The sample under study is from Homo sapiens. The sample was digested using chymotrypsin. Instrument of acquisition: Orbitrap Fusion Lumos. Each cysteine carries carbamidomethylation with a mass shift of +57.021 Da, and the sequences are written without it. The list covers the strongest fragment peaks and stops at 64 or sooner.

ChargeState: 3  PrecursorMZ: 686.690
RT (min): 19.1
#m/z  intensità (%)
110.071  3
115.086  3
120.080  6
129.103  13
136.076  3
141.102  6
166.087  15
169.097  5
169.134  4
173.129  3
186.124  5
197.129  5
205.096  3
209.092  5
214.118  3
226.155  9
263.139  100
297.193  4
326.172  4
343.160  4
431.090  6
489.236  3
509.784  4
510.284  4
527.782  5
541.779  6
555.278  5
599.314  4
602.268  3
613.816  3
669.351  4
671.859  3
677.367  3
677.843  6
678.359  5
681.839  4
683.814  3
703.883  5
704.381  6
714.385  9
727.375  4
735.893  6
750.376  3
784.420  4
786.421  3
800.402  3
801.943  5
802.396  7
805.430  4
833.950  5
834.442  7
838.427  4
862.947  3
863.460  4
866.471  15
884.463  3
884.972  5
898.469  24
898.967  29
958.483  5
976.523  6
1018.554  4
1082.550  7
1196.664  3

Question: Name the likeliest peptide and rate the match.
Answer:
1. APKHKEM[Oxidation]PFPKYPVEPF (high)

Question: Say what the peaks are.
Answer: 263.139 (y2); 898.967 (b15++ isotope); 898.469 (b15++); 166.087 (y1); 226.155 (int. PK); 714.385 (int. PKYPVE); 1082.550 (b9); 120.080 (Imm-F); 541.779 (b9++); 735.893 (b12++); 976.523 (y8); 141.102 (a2); 833.950 (b14++); 169.097 (b2); 197.129 (int. PV); 326.172 (int. PVE); 1018.554 (b9-CH4SO); 297.193 (b3); 838.427 (b7); 727.375 (b12-NH3++); 169.134 (int. PV-CO); 784.420 (b13++); 489.236 (int. YPVE); 136.076 (Imm-Y); 110.071 (Imm-H)

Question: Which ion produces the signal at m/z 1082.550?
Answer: Ion b9 is the peak at m/z 1082.550: the first 9 residues (APKHKEMPF), charge 1+.

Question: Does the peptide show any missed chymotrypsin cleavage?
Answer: Count: 0.

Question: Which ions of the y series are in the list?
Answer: y1, y2 and y8.

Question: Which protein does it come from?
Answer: Beta-casein (CSN2, P02666, Bos taurus), residues 118 to 134.